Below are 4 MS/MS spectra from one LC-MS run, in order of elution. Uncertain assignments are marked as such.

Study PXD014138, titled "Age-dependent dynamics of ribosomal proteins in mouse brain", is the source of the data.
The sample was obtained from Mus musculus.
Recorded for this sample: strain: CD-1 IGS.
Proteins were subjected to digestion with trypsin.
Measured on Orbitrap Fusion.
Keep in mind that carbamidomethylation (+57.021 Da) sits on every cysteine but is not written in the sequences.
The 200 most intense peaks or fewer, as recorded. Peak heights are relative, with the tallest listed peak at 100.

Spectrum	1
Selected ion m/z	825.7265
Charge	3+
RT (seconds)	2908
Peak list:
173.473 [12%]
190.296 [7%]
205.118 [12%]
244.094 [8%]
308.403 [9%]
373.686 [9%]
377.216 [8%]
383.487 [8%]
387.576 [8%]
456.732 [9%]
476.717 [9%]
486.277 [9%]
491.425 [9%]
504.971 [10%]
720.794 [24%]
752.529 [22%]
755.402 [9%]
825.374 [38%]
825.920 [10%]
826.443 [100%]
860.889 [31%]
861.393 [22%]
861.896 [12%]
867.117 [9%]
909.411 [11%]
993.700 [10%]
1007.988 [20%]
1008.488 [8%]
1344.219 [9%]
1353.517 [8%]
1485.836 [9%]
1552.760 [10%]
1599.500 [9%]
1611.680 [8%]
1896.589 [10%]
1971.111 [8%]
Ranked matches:
#1 AAGDETGAKVERADGYEPPVQESV: low
Neutral mass: 2474.158 Da
Peak labels: 205.118 (y2), 755.402 (y7), 860.889 (b17++), 909.411 (b18++), 1007.988 (y19-NH3++), 244.094 (AGD internal), 861.393 (b17++ isotope), 861.896 (b17++ 2nd isotope), 1008.488 (y19-NH3++ isotope)

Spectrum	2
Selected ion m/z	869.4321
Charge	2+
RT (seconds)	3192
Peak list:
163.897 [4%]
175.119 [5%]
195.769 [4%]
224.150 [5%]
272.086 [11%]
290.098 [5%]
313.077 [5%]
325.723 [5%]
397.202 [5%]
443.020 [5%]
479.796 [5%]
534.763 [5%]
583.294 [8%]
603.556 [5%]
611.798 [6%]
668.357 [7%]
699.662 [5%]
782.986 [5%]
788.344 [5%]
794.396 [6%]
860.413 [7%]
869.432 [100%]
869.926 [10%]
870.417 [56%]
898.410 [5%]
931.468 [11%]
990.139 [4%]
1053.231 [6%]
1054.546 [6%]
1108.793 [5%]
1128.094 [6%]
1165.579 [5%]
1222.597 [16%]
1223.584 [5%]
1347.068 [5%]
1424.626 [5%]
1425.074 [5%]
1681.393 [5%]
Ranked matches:
#1 DSSILGPHHLDEYVR: high
Molecular formula: C76H116N22O25
Theoretical neutral mass: 1736.8482 Da
Neutral mass: 1736.850 Da
Peak labels: 175.119 (y1), 794.396 (y6), 931.468 (y7), 534.763 (y8++), 1165.579 (y9), 583.294 (y9++), 1222.597 (y10), 611.798 (y10++), 668.357 (y11++), 290.098 (b3), 272.086 (b3-H2O), 860.413 (prec-H2O++), 869.432 (prec++), 869.926 (prec++ isotope)

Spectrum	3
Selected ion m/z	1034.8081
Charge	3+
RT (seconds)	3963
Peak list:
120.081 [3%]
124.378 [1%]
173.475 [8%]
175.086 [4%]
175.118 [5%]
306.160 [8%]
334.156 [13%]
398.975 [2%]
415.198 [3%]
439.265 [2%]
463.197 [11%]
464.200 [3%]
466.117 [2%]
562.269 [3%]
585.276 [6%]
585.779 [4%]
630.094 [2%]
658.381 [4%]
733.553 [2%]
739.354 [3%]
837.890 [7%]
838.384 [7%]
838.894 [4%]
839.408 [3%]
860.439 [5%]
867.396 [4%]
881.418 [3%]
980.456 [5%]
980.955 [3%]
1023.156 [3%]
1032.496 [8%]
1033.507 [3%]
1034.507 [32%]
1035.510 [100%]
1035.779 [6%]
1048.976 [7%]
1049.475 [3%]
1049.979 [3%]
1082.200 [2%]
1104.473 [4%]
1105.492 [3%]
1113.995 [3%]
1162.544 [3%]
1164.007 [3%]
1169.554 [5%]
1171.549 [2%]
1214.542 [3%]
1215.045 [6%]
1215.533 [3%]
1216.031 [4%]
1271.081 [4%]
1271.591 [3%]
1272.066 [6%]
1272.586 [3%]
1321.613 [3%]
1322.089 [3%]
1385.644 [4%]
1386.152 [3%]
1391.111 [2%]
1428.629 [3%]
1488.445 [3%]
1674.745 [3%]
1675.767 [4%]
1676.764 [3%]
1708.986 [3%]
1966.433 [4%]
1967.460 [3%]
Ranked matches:
#1 FWEVISDEHGIDPTGSYHGDSDLQLER: fairly high
Molecular formula: C136H196N36O48
Theoretical neutral mass: 3101.4003 Da
Neutral mass: 3101.402 Da
Peak labels: 175.118 (y1), 658.381 (y5), 860.439 (y7), 1032.496 (y9), 1169.554 (y10), 585.276 (y10++), 1674.745 (y15), 837.890 (y15++), 980.456 (y18++), 1048.976 (y19++), 1214.542 (y22++), 1271.081 (y23++), 334.156 (b2), 463.197 (b3), 562.269 (b4), 1428.629 (b12), 1391.111 (b25-H2O++), 306.160 (a2), 415.198 (WEV internal), 120.081 (immonium F), 464.200 (b3 isotope), 585.779 (y10++ isotope), 838.384 (y15++ isotope), 980.955 (y18++ isotope), 1033.507 (y9 isotope), 1049.475 (y19++ isotope), 1049.979 (y19++ 2nd isotope), 1215.045 (y22++ isotope), 1271.591 (y23++ isotope)

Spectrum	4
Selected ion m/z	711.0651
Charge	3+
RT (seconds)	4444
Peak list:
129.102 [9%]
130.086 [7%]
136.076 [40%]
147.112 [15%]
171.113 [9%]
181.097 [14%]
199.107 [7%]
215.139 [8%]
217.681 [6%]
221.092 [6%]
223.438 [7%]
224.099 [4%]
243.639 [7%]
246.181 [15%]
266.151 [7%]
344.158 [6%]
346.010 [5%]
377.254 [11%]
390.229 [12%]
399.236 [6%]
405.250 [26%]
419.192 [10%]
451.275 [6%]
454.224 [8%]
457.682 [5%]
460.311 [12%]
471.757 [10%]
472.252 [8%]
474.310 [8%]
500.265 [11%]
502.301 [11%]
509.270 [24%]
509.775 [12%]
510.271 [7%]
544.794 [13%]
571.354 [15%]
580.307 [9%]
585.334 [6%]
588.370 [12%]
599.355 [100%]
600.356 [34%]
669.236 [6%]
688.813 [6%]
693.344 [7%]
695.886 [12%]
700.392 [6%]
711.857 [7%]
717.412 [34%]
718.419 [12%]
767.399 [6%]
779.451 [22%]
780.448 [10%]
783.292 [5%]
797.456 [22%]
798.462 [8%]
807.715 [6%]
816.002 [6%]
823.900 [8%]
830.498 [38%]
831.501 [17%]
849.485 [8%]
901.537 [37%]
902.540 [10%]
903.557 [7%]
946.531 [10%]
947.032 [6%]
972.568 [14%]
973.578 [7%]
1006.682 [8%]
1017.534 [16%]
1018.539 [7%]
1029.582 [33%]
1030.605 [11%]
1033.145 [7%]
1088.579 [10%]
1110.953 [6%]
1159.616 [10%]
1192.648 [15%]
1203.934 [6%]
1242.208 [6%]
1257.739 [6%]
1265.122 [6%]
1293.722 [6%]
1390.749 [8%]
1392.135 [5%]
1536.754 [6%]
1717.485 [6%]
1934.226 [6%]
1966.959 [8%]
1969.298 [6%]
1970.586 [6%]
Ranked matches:
#1 AAPPPPPIPTYGAALEQTLVK: high
Molecular formula: C100H159N23O28
Theoretical neutral mass: 2130.1725 Da
Neutral mass: 2130.173 Da
Peak labels: 147.112 (y1), 246.181 (y2), 460.311 (y4), 588.370 (y5), 717.412 (y6), 830.498 (y7), 901.537 (y8), 451.275 (y8++), 972.568 (y9), 1029.582 (y10), 1192.648 (y11), 1293.722 (y12), 1390.749 (y13), 695.886 (y13++), 849.485 (y16++), 946.531 (y18++), 1159.616 (b12), 129.102 (y1-H2O), 130.086 (y1-NH3), 571.354 (y5-NH3), 700.392 (y6-NH3), 266.151 (APP internal), 405.250 (PPPI internal), 419.192 (PTYG internal), 502.301 (PPPPI internal), 599.355 (PPPPPI internal), 136.076 (immonium Y), 600.356 (PPPPPI internal isotope), 718.419 (y6 isotope), 831.501 (y7 isotope), 902.540 (y8 isotope), 947.032 (y18++ isotope), 973.578 (y9 isotope)